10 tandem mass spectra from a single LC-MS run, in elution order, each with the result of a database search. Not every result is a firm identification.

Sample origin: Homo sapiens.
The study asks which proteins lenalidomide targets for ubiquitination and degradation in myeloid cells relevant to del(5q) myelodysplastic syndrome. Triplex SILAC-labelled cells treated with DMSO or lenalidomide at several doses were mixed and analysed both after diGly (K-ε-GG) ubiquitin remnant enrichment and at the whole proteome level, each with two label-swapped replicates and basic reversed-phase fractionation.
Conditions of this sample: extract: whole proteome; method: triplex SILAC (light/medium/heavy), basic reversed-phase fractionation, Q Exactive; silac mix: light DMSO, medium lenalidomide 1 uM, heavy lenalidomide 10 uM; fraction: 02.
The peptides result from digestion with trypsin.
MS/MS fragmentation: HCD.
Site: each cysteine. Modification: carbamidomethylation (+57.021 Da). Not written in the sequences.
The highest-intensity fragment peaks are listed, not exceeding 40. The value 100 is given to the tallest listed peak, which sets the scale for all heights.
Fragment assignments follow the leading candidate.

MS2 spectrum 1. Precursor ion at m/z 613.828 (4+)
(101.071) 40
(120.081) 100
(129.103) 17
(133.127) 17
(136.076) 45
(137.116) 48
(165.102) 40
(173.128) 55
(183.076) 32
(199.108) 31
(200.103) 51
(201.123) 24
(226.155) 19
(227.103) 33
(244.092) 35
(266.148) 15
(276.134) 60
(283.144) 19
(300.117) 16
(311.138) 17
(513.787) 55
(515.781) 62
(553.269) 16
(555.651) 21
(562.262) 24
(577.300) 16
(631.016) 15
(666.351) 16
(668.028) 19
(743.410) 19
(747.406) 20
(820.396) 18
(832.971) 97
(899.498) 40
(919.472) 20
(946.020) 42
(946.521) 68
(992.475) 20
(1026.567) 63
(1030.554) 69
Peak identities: 577.300 (y5), 899.498 (y8 +PPK), 832.971 (y15(2+)), 555.651 (y15(3+)), 946.020 (y17(2+) +PE), 631.016 (y17(3+)), 276.134 (b2 +FQ), 562.262 (b5 +ASQ), 129.103 (y1-H2O), 300.117 (internal PSD), 101.071 (imm(Q)), 120.081 (imm(F)), 946.521 (y17(2+) iso1)
Peptide: FQASQPEPSDLPKKPPKPEFGK
Confidence in the match: 0.60

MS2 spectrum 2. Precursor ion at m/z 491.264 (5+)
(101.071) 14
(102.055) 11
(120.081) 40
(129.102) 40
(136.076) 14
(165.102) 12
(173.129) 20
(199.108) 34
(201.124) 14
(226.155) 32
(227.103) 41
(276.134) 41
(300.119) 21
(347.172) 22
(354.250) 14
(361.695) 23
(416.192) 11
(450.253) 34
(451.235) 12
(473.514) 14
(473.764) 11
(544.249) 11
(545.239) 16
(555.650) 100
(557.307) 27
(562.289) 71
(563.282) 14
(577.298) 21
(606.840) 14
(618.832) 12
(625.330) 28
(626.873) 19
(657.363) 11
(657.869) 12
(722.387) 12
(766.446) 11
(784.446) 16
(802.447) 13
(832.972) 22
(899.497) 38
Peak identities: 577.298 (y5), 802.447 (y7 +PK), 899.497 (y8 +P), 450.253 (y8(2+)), 626.873 (y11(2+) +PKK), 784.446 (y14(2+) +SDL), 832.972 (y15(2+) +P), 555.650 (y15(3+)), 276.134 (b2 +FQ), 347.172 (b3 +A), 129.102 (y1-H2O), 416.192 (b4-H2O), 544.249 (b5-H2O), 545.239 (b5-NH3), 199.108 (internal PE-CO), 226.155 (internal PK), 227.103 (internal PE), 300.119 (internal PSD), 354.250 (internal PKK), 101.071 (imm(Q)), 102.055 (imm(E)), 120.081 (imm(F))
Peptide: FQASQPEPSDLPKKPPKPEFGK
Confidence in the match: 0.90
PTMs: none | Residues whose order the peaks leave open: F1-Q2, S4-E7, S9-L11, P12-K14, P16-K17, P18-K22

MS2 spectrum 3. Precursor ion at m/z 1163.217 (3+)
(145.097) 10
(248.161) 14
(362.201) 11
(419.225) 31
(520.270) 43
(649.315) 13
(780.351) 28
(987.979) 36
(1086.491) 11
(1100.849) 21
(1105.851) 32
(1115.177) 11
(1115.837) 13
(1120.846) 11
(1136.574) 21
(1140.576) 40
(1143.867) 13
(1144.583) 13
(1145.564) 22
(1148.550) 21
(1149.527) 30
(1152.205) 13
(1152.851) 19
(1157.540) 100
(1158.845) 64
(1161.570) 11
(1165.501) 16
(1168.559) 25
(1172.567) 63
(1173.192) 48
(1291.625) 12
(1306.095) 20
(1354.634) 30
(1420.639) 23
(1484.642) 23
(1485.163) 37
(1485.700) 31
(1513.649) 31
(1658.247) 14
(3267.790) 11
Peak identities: 248.161 (y2 +TK), 362.201 (y3 +N), 419.225 (y4 +G), 520.270 (y5 +T), 649.315 (y6 +E), 780.351 (y7 +M), 987.979 (y18(2+)), 1658.247 (y31(2+)), 1105.851 (y31(3+)), 1086.491 (b10), 1513.649 (b15), 1354.634 (b26(2+)), 1485.700 (y27-NH3(2+)), 145.097 (a2), 1157.540 (precursor-NH3(3+))
Peptide: TAPSGSEYRHPGASDRPQPTAMNSIVMETGNTK
Confidence in the match: 0.90
PTMs: none | Residues whose order the peaks leave open: T1-A2, P3-H10, P11-D15, R16-V26, T32-K33

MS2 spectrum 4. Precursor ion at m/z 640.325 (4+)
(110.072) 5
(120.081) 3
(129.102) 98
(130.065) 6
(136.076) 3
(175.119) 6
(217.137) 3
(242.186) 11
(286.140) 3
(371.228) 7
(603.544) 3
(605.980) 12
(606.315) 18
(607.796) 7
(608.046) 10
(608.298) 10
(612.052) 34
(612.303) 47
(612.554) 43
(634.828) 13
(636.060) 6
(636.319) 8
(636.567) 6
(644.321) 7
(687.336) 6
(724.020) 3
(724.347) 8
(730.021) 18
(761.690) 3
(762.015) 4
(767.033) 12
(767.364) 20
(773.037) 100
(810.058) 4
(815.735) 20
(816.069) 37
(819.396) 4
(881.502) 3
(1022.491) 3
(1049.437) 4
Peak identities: 175.119 (y1 +R), 634.828 (y10(2+)), 605.980 (y14(3+)), 644.321 (y15(3+) +D), 687.336 (y16(3+) +E), 730.021 (y17(3+) +Q), 773.037 (y18(3+) +E), 815.735 (y19(3+) +K), 612.052 (y19(4+)), 242.186 (b2 +IK), 371.228 (b3 +E), 110.072 (imm(H)), 136.076 (imm(Y)), 606.315 (y14(3+) iso1), 612.303 (y19(4+) iso1), 612.554 (y19(4+) iso2), 816.069 (y19(3+) iso1)
Peptide: IKEQEDYIRDWTAHREEIAR
Confidence in the match: 0.90
PTMs: none | Residues whose order the peaks leave open: Y7-D10, W11-A19

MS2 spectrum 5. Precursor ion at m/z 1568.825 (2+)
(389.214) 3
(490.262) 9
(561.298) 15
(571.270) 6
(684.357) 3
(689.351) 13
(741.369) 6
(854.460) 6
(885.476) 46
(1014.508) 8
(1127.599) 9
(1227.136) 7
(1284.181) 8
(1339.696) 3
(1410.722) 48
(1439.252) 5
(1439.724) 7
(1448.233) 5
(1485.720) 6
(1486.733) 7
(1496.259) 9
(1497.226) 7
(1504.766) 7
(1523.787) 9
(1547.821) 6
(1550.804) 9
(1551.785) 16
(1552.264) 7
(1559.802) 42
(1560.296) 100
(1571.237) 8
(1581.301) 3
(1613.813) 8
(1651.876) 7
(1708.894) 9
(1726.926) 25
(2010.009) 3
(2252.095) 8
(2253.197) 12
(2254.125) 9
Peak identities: 389.214 (y3 +QNK), 490.262 (y4 +T), 561.298 (y5 +A), 689.351 (y6 +Q), 885.476 (y8 +PV), 1014.508 (y9 +E), 1127.599 (y10 +L), 1410.722 (y13 +PGE), 1523.787 (y14 +L), 1651.876 (y15 +K), 1227.136 (y23(2+)), 571.270 (b5), 684.357 (b6 +L), 741.369 (b7 +G), 854.460 (b8 +L), 1485.720 (b14), 1613.813 (b15 +K), 1726.926 (b16 +L), 2010.009 (b19 +PGE), 1439.252 (y27-NH3(2+)), 1339.696 (b13-NH3), 1708.894 (b16-H2O), 1486.733 (b28-H2O(2+)), 1559.802 (precursor-H2O(2+)), 1560.296 (precursor-NH3(2+))
Peptide: ELAEQLGLSTGEKEKLPGELEPVQATQNK
Confidence in the match: 0.99
PTMs: none | Residues whose order the peaks leave open: E1-Q5, S9-E14, P17-E19, P22-V23, Q27-K29

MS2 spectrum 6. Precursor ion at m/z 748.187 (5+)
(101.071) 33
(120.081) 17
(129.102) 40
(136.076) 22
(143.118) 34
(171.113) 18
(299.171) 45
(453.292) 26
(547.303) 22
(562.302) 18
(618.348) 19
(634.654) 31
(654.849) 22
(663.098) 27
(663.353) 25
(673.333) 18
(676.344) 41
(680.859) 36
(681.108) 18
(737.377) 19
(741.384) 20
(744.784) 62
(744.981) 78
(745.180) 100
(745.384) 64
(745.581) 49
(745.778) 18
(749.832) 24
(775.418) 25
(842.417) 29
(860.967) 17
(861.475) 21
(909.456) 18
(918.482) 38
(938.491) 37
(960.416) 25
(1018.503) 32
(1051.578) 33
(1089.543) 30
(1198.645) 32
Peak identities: 547.303 (y4), 676.344 (y5 +E), 775.418 (y6 +V), 1018.503 (y8 +NE), 1089.543 (y9 +A), 737.377 (y12(2+) +QQK), 634.654 (y16(3+)), 618.348 (b10(2+)), 860.967 (b14(2+)), 918.482 (b15(2+) +D), 120.081 (b2-NH3(2+)), 744.784 (precursor-NH3(5+)), 101.071 (imm(Q)), 744.981 (precursor-NH3(5+) iso1), 745.180 (precursor-NH3(5+) iso2), 745.384 (precursor-NH3(5+) iso3), 861.475 (b14(2+) iso1)
Peptide: RVEPLRNELQKLEDDAKDNQQKANEVEQMIR
Confidence in the match: 0.90
PTMs: none | Residues whose order the peaks leave open: R1-Q10, K11-D14, A16-N19, Q20-K22, N24-E25, Q28-R31

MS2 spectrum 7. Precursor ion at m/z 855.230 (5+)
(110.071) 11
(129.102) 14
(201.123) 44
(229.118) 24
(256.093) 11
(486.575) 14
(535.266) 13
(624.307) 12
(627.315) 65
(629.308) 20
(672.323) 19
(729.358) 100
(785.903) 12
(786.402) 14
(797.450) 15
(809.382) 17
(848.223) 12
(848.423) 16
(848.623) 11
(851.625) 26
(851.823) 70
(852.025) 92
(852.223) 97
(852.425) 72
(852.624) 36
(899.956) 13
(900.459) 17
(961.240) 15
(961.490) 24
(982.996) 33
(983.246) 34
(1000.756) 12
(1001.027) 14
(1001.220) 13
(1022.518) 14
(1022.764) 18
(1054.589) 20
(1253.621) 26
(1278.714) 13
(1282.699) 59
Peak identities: 535.266 (y5), 672.323 (y6 +H), 809.382 (y7 +H), 729.358 (y13(2+)), 486.575 (y13(3+)), 785.903 (y14(2+) +L), 899.956 (y16(2+) +DL), 256.093 (b3-H2O), 851.625 (precursor-H2O(5+)), 851.823 (precursor-NH3(5+)), 110.071 (imm(H)), 786.402 (y14(2+) iso1), 852.025 (precursor-NH3(5+) iso1), 852.223 (precursor-NH3(5+) iso2), 852.425 (precursor-NH3(5+) iso3), 900.459 (y16(2+) iso1)
Peptide: EGSASTEVLRTEAEQCKNLELKDLLPYGFAIHHAGMTR
Confidence in the match: 0.60

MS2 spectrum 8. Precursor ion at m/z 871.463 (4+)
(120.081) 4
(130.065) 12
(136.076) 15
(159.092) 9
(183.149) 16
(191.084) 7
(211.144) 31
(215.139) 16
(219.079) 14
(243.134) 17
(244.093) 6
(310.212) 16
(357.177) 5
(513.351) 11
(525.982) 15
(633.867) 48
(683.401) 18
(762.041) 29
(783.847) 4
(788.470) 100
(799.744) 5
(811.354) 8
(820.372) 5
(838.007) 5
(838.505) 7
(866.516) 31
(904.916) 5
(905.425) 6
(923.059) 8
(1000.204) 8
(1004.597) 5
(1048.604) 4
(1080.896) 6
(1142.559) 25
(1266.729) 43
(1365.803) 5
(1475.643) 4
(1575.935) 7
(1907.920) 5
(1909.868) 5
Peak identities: 513.351 (y4), 1266.729 (y11), 633.867 (y11(2+)), 1365.803 (y12 +V), 683.401 (y12(2+)), 1575.935 (y14 +PI), 788.470 (y14(2+)), 525.982 (y14(3+)), 838.007 (y15(2+) +V), 866.516 (y16(2+) +G), 923.059 (y17(2+) +L), 1004.597 (y18(2+) +Y), 1080.896 (y28(3+)), 243.134 (b2 +IE), 357.177 (b3 +N), 904.916 (b15(2+)), 811.354 (b13-NH3(2+)), 215.139 (a2), 183.149 (internal PI-CO), 211.144 (internal PI), 244.093 (internal EN), 310.212 (internal VPI), 136.076 (imm(Y)), 159.092 (imm(W)), 838.505 (y15(2+) iso1), 905.425 (b15(2+) iso1)
Peptide: IENESDMIRNWSYLGVPIVPQSQQGKPLRK
Confidence in the match: 0.90
PTMs: none | Residues whose order the peaks leave open: I1-E2, E4-S12, P17-I18, P20-K26, P27-K30

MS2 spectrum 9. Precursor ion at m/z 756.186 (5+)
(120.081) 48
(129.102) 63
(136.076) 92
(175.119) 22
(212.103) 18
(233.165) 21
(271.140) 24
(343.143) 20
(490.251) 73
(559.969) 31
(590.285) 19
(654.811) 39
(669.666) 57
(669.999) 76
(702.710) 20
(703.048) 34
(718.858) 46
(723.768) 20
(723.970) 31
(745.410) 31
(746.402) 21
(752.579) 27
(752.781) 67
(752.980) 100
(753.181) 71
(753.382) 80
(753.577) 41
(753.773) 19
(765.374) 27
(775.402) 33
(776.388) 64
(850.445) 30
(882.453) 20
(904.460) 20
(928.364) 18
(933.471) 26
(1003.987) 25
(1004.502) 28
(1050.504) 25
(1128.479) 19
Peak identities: 175.119 (y1 +R), 490.251 (y8(2+)), 590.285 (y10(2+) +AE), 654.811 (y11(2+) +E), 718.858 (y12(2+) +K), 775.402 (y13(2+) +L), 559.969 (y14(3+) +K), 702.710 (y18(3+)), 745.410 (y19(3+) +K), 1050.504 (b17(2+)), 933.471 (b23(3+)), 752.579 (precursor-H2O(5+)), 752.781 (precursor-NH3(5+)), 120.081 (imm(F)), 136.076 (imm(Y)), 703.048 (y18(3+) iso1), 752.980 (precursor-NH3(5+) iso1), 753.181 (precursor-NH3(5+) iso2), 753.382 (precursor-NH3(5+) iso3)
Peptide: YSEKEDKYEEEIKLLSDKLKEAETRAEFAER
Confidence in the match: 0.90
PTMs: none | Residues whose order the peaks leave open: Y1-I12, L14-D17, A22-E23, T24-E30

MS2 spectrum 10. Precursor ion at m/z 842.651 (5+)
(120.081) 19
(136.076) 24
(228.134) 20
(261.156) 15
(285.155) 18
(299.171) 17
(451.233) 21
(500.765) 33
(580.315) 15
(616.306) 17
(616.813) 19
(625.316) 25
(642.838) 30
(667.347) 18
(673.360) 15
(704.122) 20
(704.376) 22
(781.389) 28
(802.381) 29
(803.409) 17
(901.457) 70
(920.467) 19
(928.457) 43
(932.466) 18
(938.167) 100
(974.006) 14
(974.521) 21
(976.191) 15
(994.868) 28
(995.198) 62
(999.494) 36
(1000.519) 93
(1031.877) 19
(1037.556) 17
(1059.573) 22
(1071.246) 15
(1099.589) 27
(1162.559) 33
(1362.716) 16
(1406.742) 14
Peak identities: 261.156 (y2 +NK), 974.006 (y16(2+)), 1406.742 (y24(2+)), 938.167 (y24(3+)), 994.868 (y26(3+) +GL), 1037.556 (y27(3+) +Q), 802.381 (b7), 901.457 (b8 +V), 451.233 (b8(2+)), 1000.519 (b9 +V), 500.765 (b9(2+)), 1099.589 (b10 +V), 642.838 (b12(2+) +QG), 803.409 (b15-H2O(2+)), 228.134 (internal VQ), 285.155 (internal VQG), 299.171 (internal QGL), 120.081 (imm(F)), 136.076 (imm(Y)), 995.198 (y26(3+) iso1)
Peptide: MLRDQSAVVVQGLPEGVAFKHPENYDLATLKWILENK
Confidence in the match: 0.90
PTMs: none | Residues whose order the peaks leave open: M1-A7, P14-H21, P22-E35, N36-K37